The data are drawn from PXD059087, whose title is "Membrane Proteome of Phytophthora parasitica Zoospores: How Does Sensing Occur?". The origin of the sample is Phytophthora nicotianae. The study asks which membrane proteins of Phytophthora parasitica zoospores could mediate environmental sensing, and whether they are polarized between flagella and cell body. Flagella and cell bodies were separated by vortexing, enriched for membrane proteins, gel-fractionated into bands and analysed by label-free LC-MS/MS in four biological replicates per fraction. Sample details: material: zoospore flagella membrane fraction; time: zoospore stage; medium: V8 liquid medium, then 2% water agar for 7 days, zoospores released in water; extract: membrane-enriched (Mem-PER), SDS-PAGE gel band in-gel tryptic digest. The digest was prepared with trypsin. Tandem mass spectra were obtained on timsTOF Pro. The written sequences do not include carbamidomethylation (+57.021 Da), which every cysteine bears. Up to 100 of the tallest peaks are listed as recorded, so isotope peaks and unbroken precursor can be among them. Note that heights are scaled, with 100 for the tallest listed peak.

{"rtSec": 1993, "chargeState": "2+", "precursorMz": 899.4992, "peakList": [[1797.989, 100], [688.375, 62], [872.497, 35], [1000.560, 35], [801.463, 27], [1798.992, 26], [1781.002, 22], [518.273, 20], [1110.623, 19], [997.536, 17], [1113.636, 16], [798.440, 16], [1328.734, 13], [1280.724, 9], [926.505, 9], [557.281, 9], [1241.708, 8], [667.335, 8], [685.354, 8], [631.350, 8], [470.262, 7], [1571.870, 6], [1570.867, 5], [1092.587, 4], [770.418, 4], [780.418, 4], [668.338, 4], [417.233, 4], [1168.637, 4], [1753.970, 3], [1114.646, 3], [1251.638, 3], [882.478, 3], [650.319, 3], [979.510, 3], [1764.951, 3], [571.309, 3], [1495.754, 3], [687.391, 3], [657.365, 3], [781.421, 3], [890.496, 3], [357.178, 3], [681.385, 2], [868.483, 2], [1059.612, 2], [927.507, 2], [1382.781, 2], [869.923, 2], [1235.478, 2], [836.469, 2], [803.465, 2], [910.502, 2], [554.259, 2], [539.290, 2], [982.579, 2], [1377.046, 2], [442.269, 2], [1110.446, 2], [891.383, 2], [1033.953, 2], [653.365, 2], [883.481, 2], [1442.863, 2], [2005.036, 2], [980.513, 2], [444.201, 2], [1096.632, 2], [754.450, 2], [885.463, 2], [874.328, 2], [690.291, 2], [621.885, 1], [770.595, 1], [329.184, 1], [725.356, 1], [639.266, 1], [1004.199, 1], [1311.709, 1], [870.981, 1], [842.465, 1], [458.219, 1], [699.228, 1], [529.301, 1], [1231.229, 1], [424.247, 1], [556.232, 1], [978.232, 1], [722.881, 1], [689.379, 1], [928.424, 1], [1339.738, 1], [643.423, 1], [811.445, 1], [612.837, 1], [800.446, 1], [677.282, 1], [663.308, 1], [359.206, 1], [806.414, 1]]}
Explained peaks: 329.184 [a(4)], 357.178 [b(4)], 442.269 [a(5)], 470.262 [b(5)], 518.273 [y(4)], 539.290 [b(6)-H2O], 612.837 [y(11)-NH3^2+], 631.350 [y(5)], 667.335 [b(7)-H2O], 668.338 [b(7)-H2O iso1], 685.354 [b(7)], 688.375 [y(6)], 689.379 [y(6) iso1], 780.418 [b(8)-H2O], 781.421 [b(8)-H2O iso1], 798.440 [b(8)], 801.463 [y(7)], 842.465 [y(15)^2+], 870.981 [y(16)^2+], 872.497 [y(8)], 890.496 [precursor-H2O^2+], 926.505 [b(9)], 927.507 [b(9) iso1], 979.510 [b(10)-H2O], 980.513 [b(10)-H2O iso1], 997.536 [b(10)], 1000.560 [y(9)], 1096.632 [y(10)-NH3], 1110.623 [b(11)], 1113.636 [y(10)], 1114.646 [y(10) iso1], 1241.708 [y(11)], 1280.724 [b(13)], 1311.709 [y(12)-NH3], 1328.734 [y(12)], 1570.867 [y(14)], 1571.870 [y(14) iso1], 1797.989 [precursor], 1798.992 [precursor iso1]
Proposed peptides:
  GGIELSQLQAIGITNQR, 0.99
Formula: C76H132N24O26; Calculated mass: 1796.9745 Da; Precursor error: +5.2 ppm